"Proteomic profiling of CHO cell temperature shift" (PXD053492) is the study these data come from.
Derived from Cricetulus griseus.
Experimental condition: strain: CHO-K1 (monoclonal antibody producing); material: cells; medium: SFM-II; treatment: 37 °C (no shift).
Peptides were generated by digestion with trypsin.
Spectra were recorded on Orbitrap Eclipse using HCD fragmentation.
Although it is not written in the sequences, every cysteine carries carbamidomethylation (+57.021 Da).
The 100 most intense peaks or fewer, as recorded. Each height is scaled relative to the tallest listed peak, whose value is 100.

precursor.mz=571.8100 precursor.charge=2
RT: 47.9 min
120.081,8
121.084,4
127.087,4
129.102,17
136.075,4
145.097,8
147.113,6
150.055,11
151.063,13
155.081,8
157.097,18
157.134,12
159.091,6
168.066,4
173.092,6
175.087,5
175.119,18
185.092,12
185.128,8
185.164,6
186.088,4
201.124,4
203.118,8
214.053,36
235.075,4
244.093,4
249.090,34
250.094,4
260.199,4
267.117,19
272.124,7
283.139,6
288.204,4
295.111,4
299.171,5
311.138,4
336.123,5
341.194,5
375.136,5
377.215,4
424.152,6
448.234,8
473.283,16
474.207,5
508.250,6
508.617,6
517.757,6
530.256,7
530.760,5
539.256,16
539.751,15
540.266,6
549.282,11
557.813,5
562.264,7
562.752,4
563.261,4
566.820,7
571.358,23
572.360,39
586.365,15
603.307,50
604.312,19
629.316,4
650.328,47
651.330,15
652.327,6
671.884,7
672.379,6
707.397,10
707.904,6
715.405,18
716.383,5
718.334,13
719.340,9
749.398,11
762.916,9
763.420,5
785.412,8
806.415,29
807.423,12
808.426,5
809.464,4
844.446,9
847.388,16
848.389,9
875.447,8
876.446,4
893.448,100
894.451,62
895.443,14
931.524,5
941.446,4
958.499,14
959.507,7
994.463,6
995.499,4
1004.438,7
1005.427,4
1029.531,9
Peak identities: y1 +R 175.119, y4 +AQV 473.283, y5 +I 586.365, y6 +E 715.405, y7 +E 844.446, y8 +N 958.499, y9 +A 1029.531, b2 +LA 185.128, b3 +N 299.171, a2 157.134, y8 iso1 959.507
Best candidate: LANEEIAQVR (confidence 0.90)
PTMs: none
Monoisotopic mass: 1141.6091 Da
Error: -3.2 ppm
Intensity explained: 11%
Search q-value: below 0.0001
Order not fixed by the main ion series: A7-V9
Further peaks fit a co-eluting peptide: M(+15.99)FEDPETTR, 2+, precursor 571.24. Ions: b2 295.111, y3 377.215, b3 424.152, y5 603.307, y6 718.334